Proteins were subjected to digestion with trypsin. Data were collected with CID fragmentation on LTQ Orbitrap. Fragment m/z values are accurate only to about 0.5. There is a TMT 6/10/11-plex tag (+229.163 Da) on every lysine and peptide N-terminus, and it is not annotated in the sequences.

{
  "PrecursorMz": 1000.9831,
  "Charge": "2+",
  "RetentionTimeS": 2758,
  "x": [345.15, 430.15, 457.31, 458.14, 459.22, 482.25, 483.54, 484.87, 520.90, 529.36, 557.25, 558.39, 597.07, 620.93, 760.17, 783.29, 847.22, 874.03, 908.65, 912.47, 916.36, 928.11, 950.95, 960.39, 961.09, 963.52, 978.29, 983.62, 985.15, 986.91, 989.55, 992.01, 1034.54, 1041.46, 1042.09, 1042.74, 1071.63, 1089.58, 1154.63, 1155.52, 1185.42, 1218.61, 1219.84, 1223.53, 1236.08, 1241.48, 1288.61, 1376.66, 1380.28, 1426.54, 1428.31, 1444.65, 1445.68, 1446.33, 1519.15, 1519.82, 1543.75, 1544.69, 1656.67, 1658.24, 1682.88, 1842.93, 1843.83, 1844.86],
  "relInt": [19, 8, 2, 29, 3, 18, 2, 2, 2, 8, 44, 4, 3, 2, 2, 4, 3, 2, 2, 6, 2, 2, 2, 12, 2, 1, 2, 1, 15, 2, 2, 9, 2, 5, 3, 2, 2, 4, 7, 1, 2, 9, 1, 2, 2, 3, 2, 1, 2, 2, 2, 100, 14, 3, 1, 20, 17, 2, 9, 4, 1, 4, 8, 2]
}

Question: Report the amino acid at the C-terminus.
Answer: R = arginine.

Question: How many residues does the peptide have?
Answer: 15 residues.

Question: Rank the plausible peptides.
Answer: DIVPEEELSYDYSGR
Reliability: 99%

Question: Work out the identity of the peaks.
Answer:
482.25 → y4
597.07 → y5
760.17 → y6
847.22 → y7
960.39 → y8
1089.58 → y9
1218.61 → y10
1444.65 → y12
1543.75 → y13
1656.67 → y14
345.15 → b1
458.14 → b2
557.25 → b3
783.29 → b5
912.47 → b6
1041.46 → b7
1154.63 → b8
1241.48 → b9
1519.82 → b11
1682.88 → b12
430.15 → a2
529.36 → a3
992.01 → p-H2O++
459.22 → b2 M+1
558.39 → b3 M+1
1155.52 → b8 M+1
1445.68 → y12 M+1
1544.69 → y13 M+1

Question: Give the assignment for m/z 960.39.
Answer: Assignment for m/z 960.39: y8, i.e. the last 8 residues (LSYDYSGR), charge 1+.

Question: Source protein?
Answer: Histone-lysine N-methyltransferase SETMAR (SETMAR, Q53H47), residues 251 to 265.

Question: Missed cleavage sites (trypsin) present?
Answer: None present.

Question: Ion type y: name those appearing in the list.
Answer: y4, y5, y6, y7, y8, y9, y10, y12, y13 and y14.